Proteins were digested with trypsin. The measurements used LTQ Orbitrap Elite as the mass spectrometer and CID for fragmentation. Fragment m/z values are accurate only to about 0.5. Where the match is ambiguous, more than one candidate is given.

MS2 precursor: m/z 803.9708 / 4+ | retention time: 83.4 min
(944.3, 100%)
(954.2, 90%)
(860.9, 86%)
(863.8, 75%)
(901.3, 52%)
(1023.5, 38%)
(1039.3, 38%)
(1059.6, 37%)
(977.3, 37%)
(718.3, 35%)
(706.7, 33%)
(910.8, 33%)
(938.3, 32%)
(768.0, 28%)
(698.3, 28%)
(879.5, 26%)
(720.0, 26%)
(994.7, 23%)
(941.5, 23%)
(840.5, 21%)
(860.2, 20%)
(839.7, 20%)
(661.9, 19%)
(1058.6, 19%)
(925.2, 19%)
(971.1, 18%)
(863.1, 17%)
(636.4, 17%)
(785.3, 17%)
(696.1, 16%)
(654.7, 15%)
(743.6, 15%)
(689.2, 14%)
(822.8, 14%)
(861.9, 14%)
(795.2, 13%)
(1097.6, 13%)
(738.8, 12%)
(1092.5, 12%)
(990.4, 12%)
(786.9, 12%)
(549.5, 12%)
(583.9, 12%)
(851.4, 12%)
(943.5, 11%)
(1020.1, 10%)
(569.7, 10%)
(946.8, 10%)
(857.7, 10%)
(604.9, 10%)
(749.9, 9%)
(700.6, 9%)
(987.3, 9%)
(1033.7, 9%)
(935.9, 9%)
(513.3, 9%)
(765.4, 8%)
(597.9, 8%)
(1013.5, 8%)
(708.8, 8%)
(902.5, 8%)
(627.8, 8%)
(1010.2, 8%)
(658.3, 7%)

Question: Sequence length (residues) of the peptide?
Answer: A total of 31 residues.

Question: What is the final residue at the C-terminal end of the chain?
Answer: Residue: lysine (K).

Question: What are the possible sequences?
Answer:
#1 VGEVQIADREPLSVDAVLIAIGVRPNVALAK, high, 99%

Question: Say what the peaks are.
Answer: b5 (513.3) | b10^2 (549.5) | b11^2 (597.9) | b16^2 (840.5) | y17^2 (860.9) | b18^2 (946.8) | y20^2 (1010.2) | y21^2 (1058.6) | b10 (1097.6)